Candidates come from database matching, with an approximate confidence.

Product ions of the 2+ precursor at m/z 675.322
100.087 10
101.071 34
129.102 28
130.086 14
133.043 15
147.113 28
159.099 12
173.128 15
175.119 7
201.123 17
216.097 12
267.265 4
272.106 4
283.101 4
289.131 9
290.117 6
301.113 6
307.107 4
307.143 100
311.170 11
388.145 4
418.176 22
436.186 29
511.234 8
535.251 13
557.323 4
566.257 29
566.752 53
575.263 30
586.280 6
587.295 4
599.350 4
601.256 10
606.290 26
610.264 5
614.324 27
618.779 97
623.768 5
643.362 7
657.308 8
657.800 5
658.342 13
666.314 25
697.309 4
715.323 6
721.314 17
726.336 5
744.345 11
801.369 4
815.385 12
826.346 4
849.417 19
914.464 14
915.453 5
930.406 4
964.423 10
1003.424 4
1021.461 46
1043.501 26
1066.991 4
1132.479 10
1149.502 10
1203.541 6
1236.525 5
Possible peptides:
  LSQGDKDAVEC(cam)K	secure, 99%
Modified residues: carbamidomethylation on C11
Chemical formula: C54H92N16O22S
Calculated monoisotopic mass: 1348.6293 Da
Bond coverage: 11 of 11
Neutral mass: 1348.629 Da
Matched peaks: 147.11 [y1]; 307.14 [y2]; 436.19 [y3]; 535.25 [y4]; 606.29 [y5]; 721.31 [y6]; 849.42 [y7]; 964.42 [y8]; 1021.46 [y9]; 511.23 [y9²⁺]; 1149.50 [y10]; 575.26 [y10²⁺]; 618.78 [y11²⁺]; 201.12 [b2]; 744.35 [b7]; 815.39 [b8]; 914.46 [b9]; 1043.50 [b10]; 1203.54 [b11]; 129.10 [y1-H2O]; 130.09 [y1-NH3]; 289.13 [y2-H2O]; 290.12 [y2-NH3]; 418.18 [y3-H2O]; 1132.48 [y10-NH3]; 566.26 [y10-H2O²⁺]; 566.75 [y10-NH3²⁺]; 610.26 [y11-NH3²⁺]; 311.17 [b3-H2O]; 726.34 [b7-H2O]; 173.13 [a2]; 666.31 [p-H2O²⁺]; 216.10 [SQ internal]; 301.11 [QGD internal]; 388.15 [SQGD internal]; 101.07 [imm. Q]; 133.04 [imm. C(cam)]

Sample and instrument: Biological source: Marchantia polymorpha. Sample details: run type: fraction series; material: thallus with rhizoids; pooled conditions: Tak-1, Tak-2, Mpfer-1, Mpmri-1; extract: strong cation exchange fractionation; fraction: SCX fraction 5. Proteolysis was carried out with trypsin. Note that the data were acquired on Q Exactive Plus with HCD fragmentation.